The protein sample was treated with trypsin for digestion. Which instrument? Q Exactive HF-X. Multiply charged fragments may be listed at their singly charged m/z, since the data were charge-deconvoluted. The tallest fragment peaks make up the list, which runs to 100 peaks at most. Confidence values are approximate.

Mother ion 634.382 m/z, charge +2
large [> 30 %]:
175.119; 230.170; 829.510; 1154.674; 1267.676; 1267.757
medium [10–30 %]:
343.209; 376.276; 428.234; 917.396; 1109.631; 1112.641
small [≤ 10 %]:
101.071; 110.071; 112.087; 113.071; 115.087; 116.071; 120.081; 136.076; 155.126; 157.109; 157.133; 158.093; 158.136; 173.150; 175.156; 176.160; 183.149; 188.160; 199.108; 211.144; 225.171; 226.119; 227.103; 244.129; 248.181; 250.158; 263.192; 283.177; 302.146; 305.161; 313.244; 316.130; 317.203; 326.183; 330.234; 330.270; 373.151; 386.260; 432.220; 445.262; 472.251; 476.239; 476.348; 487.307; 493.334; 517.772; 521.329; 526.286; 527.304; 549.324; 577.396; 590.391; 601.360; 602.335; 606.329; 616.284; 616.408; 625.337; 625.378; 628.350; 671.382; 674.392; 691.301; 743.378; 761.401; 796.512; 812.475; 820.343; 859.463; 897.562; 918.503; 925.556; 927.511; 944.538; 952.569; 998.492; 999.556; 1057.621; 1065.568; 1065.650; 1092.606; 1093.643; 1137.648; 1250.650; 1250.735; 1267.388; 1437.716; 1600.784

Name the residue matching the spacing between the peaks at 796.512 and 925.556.
Between the peaks lies a gap of 129.044, matching glutamate (E), for which the residue mass is 129.043.

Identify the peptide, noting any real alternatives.
  LPLDK(tmt)EPAR	confident, 99%

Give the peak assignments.
112.087 imm(R-NH3), 157.109 y1-H2O, 158.093 y1-NH3, 175.119 y1, 183.149 a2, 211.144 b2, 230.170 intact tag, 326.183 y3-NH3, 343.209 y3, 472.251 y4, 602.335 internal-DK(tmt)E, 625.378 precursor-H2O++, 796.512 b5, 812.475 internal-PLDK(tmt)E, 829.510 y5, 897.562 a6, 925.556 b6, 927.511 y6-NH3, 944.538 y6, 1057.621 y7, 1065.650 a8, 1093.643 b8, 1137.648 y8-NH3, 1154.674 y8, 1267.757 precursor

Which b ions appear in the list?
b2, b5, b6 and b8.

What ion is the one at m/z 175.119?
The peak at m/z 175.119 belongs to y1, i.e. the last residue (R), charge 1+.